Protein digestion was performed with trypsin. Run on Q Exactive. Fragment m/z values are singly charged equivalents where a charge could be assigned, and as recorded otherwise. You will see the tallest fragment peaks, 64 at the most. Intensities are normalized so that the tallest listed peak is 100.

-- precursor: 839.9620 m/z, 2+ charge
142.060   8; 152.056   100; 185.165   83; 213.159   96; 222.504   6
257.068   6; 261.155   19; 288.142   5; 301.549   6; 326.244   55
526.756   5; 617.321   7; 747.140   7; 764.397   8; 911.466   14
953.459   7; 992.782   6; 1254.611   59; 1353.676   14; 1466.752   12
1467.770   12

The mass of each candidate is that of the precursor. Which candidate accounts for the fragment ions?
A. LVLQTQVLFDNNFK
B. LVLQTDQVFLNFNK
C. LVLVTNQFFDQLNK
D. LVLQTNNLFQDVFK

C: LVLVTNQFFDQLNK. How many b and y ions match? 4 for A, 5 for B, 9 for C and 4 for D.

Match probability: 0.99
Annotation: [(261.16, "y2"), (617.32, "y5"), (764.40, "y6"), (911.47, "y7"), (1254.61, "y10"), (1353.68, "y11"), (1466.75, "y12"), (213.16, "b2"), (326.24, "b3"), (185.17, "a2")]